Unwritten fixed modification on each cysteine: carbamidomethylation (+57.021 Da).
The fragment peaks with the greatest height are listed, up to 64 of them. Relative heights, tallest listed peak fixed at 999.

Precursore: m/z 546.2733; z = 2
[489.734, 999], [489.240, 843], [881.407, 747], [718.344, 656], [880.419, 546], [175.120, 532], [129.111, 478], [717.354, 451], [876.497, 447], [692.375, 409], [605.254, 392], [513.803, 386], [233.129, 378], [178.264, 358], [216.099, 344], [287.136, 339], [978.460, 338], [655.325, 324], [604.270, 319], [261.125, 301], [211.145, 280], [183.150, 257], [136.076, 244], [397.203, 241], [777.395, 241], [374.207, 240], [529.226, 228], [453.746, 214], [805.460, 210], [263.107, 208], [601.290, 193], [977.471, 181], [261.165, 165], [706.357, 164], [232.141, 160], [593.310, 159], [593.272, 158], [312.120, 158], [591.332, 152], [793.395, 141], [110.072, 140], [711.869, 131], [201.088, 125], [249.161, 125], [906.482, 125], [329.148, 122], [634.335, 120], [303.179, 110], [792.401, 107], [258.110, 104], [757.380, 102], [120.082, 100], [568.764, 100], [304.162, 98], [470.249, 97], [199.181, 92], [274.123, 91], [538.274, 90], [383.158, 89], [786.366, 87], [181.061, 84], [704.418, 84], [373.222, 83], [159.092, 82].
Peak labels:
  175.120 y1+
  304.162 y2+
  605.254 y5+
  718.344 y6+
  881.407 y7+
  978.460 y8+
  489.734 y8++
  211.145 b2+
  374.207 b3+
  287.136 y2-NH3+
  183.150 a2+
  489.240 int PYLD
  136.076 immonium Y
Putative IDs:
  LPYLDGEQ[Deamidated]R - 60%
  something else - 40%

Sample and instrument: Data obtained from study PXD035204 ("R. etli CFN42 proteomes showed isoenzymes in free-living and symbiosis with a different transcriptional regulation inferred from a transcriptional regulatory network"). Taxonomy: Rhizobium etli CFN 42. Conditions of this sample: strain: CFN42; material: bacteroids from root nodules; setting: symbiosis with Phaseolus vulgaris; time: 18 days post-inoculation. The digesting enzyme was trypsin. Fragmentation: HCD; instrument: LTQ.